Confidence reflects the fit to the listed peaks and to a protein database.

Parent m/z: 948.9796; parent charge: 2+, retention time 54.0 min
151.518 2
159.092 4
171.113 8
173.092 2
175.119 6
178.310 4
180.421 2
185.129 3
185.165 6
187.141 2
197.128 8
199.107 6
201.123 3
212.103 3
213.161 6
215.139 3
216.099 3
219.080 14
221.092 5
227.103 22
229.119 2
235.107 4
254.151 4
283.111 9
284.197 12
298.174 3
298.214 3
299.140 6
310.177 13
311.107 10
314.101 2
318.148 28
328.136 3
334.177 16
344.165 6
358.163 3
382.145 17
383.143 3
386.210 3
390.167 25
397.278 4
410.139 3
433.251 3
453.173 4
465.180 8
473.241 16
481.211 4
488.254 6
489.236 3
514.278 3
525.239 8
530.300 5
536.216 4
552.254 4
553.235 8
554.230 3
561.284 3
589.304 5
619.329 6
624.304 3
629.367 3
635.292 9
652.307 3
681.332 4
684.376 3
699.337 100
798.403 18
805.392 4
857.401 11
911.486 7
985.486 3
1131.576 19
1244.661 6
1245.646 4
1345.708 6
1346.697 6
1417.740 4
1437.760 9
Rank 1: VAM[+15.9949]YATIGYIVPEYYK
Probability correct: 99%
Chemical formula: C91H133N17O25S | Calculated mass: 1895.9379 Da | Backbone bonds with an ion: 11 of 15 | Observed mass: 1895.945 Da
Fragment matches: 171.113: b2 | 173.092: int(AT) | 185.165: int(IV-CO) | 197.128: int(VP) | 199.107: int(PE-CO) | 213.161: int(IV) | 215.139: int(TI) | 219.080: int(AM[+15.9949]) | 221.092: int(GY) | 227.103: int(PE) | 235.107: int(YA) | 254.151: b3-CH4SO | 283.111: int(M[+15.9949]Y-CO) | 310.177: y2 | 311.107: int(M[+15.9949]Y) | 318.148: b3 | 334.177: int(IGY) | 382.145: int(AM[+15.9949]Y) | 390.167: int(PEY) | 473.241: y3 | 481.211: b4 | 488.254: b5-CH4SO | 489.236: int(VPEY) | 552.254: b5 | 553.235: int(PEYY) | 589.304: b6-CH4SO | 635.292: b6-H2O | 681.332: y5-H2O | 699.337: y5 | 798.403: y6 | 805.392: b8-H2O | 911.486: y7 | 1131.576: y9 | 1244.661: y10 | 1345.708: y11

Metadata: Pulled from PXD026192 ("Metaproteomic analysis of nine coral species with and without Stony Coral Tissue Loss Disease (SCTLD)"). Sample conditions: organism: Pseudodiploria strigosa; material: coral nubbin (tissue with skeleton). Digestion: trypsin. Spectrometer: Orbitrap Fusion Lumos.